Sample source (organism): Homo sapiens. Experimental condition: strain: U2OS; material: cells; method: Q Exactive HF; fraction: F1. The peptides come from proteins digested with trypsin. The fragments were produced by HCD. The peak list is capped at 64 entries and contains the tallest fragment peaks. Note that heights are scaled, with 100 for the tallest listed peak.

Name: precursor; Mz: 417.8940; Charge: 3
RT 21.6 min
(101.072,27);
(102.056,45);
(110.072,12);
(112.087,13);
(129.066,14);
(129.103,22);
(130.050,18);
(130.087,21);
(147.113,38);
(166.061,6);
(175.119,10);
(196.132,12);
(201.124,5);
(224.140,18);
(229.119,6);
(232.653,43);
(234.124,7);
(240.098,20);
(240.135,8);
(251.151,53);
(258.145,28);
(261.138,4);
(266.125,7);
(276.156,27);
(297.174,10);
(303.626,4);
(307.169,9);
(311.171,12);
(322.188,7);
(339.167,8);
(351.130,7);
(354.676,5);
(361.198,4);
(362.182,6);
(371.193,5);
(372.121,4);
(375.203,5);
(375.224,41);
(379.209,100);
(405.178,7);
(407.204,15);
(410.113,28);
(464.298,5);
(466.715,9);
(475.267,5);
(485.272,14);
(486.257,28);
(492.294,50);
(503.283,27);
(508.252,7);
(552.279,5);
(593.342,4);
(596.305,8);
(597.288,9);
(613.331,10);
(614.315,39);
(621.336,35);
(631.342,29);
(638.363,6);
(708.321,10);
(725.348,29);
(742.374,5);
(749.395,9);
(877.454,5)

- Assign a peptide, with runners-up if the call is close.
  1. IHQLEQQVEK | 99%

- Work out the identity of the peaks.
  379.209: b3
251.151: b2
492.294: b4
102.056: imm(E)
375.224: y3
614.315: y5-NH3
147.113: y1
621.336: b5
631.342: y5
258.145: y2-H2O
486.257: y4-NH3
276.156: y2
101.072: imm(Q)
503.283: y4
129.103: y1-H2O
130.087: y1-NH3
485.272: y4-H2O
110.072: imm(H)
311.171: b5++
613.331: y5-H2O
307.169: y5-H2O++
749.395: b6
508.252: int. HQLE
266.125: int. HQ
362.182: b3-NH3
229.119: int. VE
742.374: y6-H2O
475.267: b4-NH3
464.298: a4
877.454: b7
371.193: int. QLE
375.203: b6++
201.124: int. VE-CO
593.342: a5
361.198: b3-H2O